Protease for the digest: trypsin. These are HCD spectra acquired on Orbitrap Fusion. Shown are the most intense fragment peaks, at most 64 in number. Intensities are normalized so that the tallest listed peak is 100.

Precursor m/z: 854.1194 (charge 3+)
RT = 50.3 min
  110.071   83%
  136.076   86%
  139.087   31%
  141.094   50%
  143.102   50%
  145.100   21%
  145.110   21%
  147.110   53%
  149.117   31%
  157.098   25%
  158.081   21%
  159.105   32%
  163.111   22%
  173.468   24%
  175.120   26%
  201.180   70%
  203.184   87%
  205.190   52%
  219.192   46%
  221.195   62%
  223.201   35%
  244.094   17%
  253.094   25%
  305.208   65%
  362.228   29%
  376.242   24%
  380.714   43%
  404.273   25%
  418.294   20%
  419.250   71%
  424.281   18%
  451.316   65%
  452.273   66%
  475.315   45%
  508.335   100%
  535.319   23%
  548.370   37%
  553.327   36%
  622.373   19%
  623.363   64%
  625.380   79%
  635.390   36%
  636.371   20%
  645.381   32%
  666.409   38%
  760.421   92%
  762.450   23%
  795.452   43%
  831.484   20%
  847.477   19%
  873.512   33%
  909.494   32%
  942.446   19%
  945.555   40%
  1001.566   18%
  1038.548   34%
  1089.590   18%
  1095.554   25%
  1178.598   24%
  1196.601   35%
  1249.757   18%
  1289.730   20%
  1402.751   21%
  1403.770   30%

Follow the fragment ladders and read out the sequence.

Taking the precursor at m/z 854.1194 with its charge of 3+, we get a neutral mass of 2559.336 Da.

The y ladder begins at 19.018 (water plus a proton) and is read from the C-terminus:
y1 451.316: +432.298 = K(+304.21)
y2 508.335: +57.019 = G
y3 623.363: +115.028 = D
y4 760.421: +137.058 = H
y5 873.512: +113.091 = L/I
y6 1001.566: +128.054 = Q
Going from the last y ion to the whole peptide (MH+): 1558.78 = a gap, not read here

b ions: N-terminus first, starting mass one proton (1.007):
b1 452.273: +451.266 = F with the terminal +304.21
b2 553.327: +101.054 = T
b3 666.409: +113.082 = L/I
b4 795.452: +129.043 = E
b5 909.494: +114.042 = N
b6 1038.548: +129.054 = E
b7 1095.554: +57.006 = G
b8 1196.601: +101.047 = T

From b 1196.601, y 1001.566 and the neutral mass: 363.18 = a gap, not read here

Putting the steps together: [iTRAQ8plex]-FTLENEGT<gap 363.18>QLHDGK[iTRAQ8plex]. This is not a full sequence. Leu and Ile weigh the same, so both are written L.

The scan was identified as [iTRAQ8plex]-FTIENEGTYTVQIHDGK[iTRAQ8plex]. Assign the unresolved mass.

The gap of 363.18 is YTV, calculated 363.179.
Total: 2559.343 Da calculated, 2559.336 Da from the precursor.

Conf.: almost certain
Identified fragments: 451.316 y1, 508.335 y2, 623.363 y3, 760.421 y4, 380.714 y4++, 873.512 y5, 1001.566 y6, 452.273 b1, 553.327 b2, 666.409 b3, 795.452 b4, 909.494 b5, 1038.548 b6, 1095.554 b7, 1196.601 b8, 535.319 b2-H2O, 1178.598 b8-H2O, 424.281 a1, 110.071 Imm-H, 136.076 Imm-Y